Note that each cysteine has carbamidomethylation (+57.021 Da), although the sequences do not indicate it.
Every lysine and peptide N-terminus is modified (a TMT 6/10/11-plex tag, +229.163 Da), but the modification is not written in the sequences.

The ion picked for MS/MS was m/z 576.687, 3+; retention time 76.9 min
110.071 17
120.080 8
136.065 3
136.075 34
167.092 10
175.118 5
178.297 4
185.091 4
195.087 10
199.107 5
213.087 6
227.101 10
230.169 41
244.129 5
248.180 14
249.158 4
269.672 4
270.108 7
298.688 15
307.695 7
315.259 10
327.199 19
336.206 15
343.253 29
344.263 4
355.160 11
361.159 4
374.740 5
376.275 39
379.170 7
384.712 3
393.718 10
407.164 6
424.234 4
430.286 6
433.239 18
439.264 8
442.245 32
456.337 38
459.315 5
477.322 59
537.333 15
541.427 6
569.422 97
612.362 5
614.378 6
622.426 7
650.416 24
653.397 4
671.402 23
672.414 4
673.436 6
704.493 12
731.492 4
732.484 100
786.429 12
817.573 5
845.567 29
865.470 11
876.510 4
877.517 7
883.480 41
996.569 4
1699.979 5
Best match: ILIYIPDGHTK
Confidence: very high, 99%
Also possible: none found
Mods: only the fixed ones | Calculated monoisotopic mass: 1727.0387 Da | Matched intensity: 81% | Backbone bonds with an ion: 10 of 10 | From protein: Bifunctional glutamate/proline--tRNA ligase (Eprs1, Q8CGC7) | Protein's organism: Mus musculus | Peptide ends: one end was not made by the enzyme | Order taken from the database: none
Ion assignments:
110.071 17 immonium H
120.080 8 unknown
136.065 3 unknown
136.075 34 immonium Y
167.092 10 int GH-CO
175.118 5 unknown
178.297 4 unknown
185.091 4 int PD-CO
195.087 10 int GH
199.107 5 unknown
213.087 6 int PD
227.101 10 unknown
230.169 41 intact tag
244.129 5 unknown
248.180 14 unknown
249.158 4 unknown
269.672 4 unknown
270.108 7 int PDG
298.688 15 y3-H2O++
307.695 7 y3++
315.259 10 a1
327.199 19 y4-H2O++
336.206 15 y4++
343.253 29 b1
344.263 4 unknown
355.160 11 unknown
361.159 4 unknown
374.740 5 unknown
376.275 39 y1
379.170 7 unknown
384.712 3 y5-H2O++
393.718 10 y5++
407.164 6 int PDGH
424.234 4 unknown
430.286 6 unknown
433.239 18 y6-H2O++
439.264 8 unknown
442.245 32 y6++
456.337 38 b2
459.315 5 y2-H2O
477.322 59 y2
537.333 15 unknown
541.427 6 a3
569.422 97 b3
612.362 5 unknown
614.378 6 y3
622.426 7 unknown
650.416 24 unknown
653.397 4 y4-H2O
671.402 23 y4
672.414 4 unknown
673.436 6 unknown
704.493 12 a4
731.492 4 unknown
732.484 100 b4
786.429 12 y5
817.573 5 a5
845.567 29 b5
865.470 11 y6-H2O
876.510 4 unknown
877.517 7 unknown
883.480 41 y6
996.569 4 y7
1699.979 5 unknown

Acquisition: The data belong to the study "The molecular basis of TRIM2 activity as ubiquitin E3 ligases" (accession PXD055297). Organisms in this study: Homo sapiens and Mus musculus. Sample details: method: TMT isobaric labelling, high pH reversed-phase fractionation, nanoLC-MS/MS DDA; fraction: fraction 7. The enzyme used for digestion was trypsin. Note that fragmentation was by HCD.